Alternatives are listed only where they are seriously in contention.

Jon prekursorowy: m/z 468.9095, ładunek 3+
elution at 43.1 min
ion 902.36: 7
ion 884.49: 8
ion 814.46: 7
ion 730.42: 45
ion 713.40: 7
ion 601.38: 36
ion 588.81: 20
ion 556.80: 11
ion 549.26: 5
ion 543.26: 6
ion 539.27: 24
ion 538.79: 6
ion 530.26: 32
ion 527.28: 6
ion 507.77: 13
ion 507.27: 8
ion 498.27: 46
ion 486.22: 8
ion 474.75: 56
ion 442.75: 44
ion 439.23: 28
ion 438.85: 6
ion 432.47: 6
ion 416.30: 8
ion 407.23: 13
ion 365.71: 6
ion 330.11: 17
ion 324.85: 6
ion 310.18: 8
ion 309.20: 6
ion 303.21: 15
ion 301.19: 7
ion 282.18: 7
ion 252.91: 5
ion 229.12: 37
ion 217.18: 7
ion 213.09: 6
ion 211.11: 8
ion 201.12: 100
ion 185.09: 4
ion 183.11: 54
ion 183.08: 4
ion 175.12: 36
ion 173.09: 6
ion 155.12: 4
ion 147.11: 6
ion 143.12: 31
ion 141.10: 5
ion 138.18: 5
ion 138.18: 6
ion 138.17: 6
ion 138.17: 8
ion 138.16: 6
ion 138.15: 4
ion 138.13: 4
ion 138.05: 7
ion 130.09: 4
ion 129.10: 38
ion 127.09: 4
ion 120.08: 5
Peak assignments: 175.12 y1 | 303.21 y2 | 416.30 y3 | 601.38 y5 | 301.19 y5^2 | 730.42 y6 | 365.71 y6^2 | 439.23 y7^2 | 474.75 y8^2 | 539.27 y9^2 | 588.81 y10^2 | 229.12 b2 | 713.40 y6-NH3 | 407.23 y7-CH4SO^2 | 884.49 y8-CH4SO | 442.75 y8-CH4SO^2 | 507.27 y9-CH4SO^2 | 530.26 y9-H2O^2 | 556.80 y10-CH4SO^2 | 211.11 b2-H2O | 310.18 b3-H2O | 201.12 a2
Putative peptide: EVVEAM(ox)EGQLKR
Confidence in the match: 99%
Modified residues: oxidation on M6
Elemental formula: C58H101N17O21S
Calculated mass: 1403.7079 Da
Precursor error: -0.8 ppm
Explained intensity: 59%
Bond coverage: 9 of 11
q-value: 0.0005
Residues the ladder does not order: E1-V2, G8-Q9

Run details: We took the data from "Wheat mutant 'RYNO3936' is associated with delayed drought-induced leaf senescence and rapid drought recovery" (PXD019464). Derived from Triticum aestivum. Sample conditions: material: leaf. The enzyme used for digestion was trypsin. Mass spectrometer: Orbitrap Fusion.